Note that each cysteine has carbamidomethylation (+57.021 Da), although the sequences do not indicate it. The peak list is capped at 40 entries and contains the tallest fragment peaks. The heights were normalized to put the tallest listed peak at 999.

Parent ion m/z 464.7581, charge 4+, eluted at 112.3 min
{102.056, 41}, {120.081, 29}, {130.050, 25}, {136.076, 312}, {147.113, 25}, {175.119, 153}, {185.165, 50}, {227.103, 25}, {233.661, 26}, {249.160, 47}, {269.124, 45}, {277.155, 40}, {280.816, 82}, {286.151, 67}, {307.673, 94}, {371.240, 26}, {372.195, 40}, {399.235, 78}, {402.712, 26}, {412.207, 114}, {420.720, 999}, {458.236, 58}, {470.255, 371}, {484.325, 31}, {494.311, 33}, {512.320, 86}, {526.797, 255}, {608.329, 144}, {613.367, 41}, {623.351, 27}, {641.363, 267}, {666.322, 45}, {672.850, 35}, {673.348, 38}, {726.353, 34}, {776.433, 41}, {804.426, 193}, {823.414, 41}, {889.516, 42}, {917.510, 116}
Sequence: ERIIEYLVPERGPER
ID confidence: 99%
Mass error: +4.4 ppm
Bond coverage: 11 of 14
Order taken from the database: E1-R2, G12-E14
Labelled peaks: 102.06 a1 | 136.08 Imm-Y | 175.12 y1 | 227.10 PE internal | 249.16 YL-CO internal | 269.12 b2-NH3 | 277.16 YL internal | 280.82 y7+++ | 286.15 b2 | 307.67 y5++ | 371.24 a3 | 372.20 y6++ | 399.24 b3 | 402.71 b6++ | 412.21 y7-NH3++ | 420.72 y7++ | 458.24 y4 | 470.26 y8++ | 484.33 a4 | 494.31 b4-H2O | 512.32 b4 | 526.80 y9++ | 608.33 y10++ | 613.37 a5 | 623.35 b5-H2O | 641.36 b5 | 666.32 PERGPE internal | 672.85 y11++ | 673.35 y11++ isotope | 726.35 y6-NH3 | 776.43 a6 | 804.43 b6 | 823.41 y7-NH3 | 889.52 a7 | 917.51 b7

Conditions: The sample is from Homo sapiens. Experimental condition: method: Q Exactive, LC-MS/MS. The digest was prepared with trypsin. The data were collected using HCD fragmentation.